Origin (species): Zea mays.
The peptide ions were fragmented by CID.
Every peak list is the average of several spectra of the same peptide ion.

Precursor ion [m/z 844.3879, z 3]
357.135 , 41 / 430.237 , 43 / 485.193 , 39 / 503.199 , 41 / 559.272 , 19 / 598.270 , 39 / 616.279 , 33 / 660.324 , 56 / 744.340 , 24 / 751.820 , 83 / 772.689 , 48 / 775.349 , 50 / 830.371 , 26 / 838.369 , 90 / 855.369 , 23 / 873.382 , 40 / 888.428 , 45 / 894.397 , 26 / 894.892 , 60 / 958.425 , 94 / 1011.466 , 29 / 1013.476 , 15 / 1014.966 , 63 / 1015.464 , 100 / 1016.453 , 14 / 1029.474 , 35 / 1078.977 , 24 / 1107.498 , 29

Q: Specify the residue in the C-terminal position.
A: Arginine, R.

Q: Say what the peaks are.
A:
430.237 → y4+
559.272 → y5+ +E
660.324 → y6+ +T
775.349 → y7+ +D
888.428 → y8+ +I
751.820 → y14++
894.397 → y16++ +ER
958.425 → y17++ +Q
1014.966 → y18++ +L
1078.977 → y19++ +Q
1107.498 → y20++ +G
503.199 → b5+
616.279 → b6+ +L
744.340 → b7+ +Q
873.382 → b8+ +E
1029.474 → b9+ +R
357.135 → b4-H2O+
485.193 → b5-H2O+
598.270 → b6-H2O+
855.369 → b8-H2O+
1011.466 → b9-H2O+
838.369 → precursor-H2O+++
1015.464 → y18++ 13C

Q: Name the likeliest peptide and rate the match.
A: ESTGQLQERPN[Deamidated]GESEIDTEAPSR, confident, 99%

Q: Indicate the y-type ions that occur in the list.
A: y4, y5, y6, y7, y8, y14, y16, y17, y18, y19 and y20.

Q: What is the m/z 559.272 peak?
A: The signal at m/z 559.272 is annotated y5+: the last 5 residues (EAPSR), charge 1+.

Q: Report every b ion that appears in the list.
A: b5, b6, b7, b8 and b9.